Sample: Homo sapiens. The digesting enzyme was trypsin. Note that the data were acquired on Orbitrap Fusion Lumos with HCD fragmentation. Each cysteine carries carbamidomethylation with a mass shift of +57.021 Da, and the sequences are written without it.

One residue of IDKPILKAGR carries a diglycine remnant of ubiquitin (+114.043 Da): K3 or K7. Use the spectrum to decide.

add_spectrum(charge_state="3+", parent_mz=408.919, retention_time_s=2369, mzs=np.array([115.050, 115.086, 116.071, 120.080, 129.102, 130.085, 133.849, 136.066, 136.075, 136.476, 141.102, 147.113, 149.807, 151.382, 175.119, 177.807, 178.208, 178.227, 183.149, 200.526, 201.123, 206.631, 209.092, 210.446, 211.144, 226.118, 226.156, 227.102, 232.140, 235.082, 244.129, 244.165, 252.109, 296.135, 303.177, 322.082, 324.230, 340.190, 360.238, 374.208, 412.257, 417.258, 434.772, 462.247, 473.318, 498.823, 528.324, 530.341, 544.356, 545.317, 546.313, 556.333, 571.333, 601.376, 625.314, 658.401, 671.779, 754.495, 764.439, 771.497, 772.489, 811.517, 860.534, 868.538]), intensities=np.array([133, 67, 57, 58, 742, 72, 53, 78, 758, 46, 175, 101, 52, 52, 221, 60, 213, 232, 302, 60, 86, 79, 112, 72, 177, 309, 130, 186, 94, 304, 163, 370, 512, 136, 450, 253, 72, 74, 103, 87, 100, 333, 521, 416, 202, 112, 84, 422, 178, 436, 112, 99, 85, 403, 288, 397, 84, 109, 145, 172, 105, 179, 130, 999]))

Result: site K7, IDKPILK[GG]AGR. Judged by y_7^2 at 434.772, y_4 at 545.317 and y_7 at 868.538, the fit is to K7 and not to K3.

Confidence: 99%
Explained peaks: 868.538: y_7, 434.772: y_7^2, 303.177: y_3, 545.317: y_4, 658.401: y_5, 175.119: y_1, 498.823: y_8^2, 556.333: y_9^2, 232.140: y_2, 201.123: a_2, 340.190: b_3-17, 324.230: internal PIL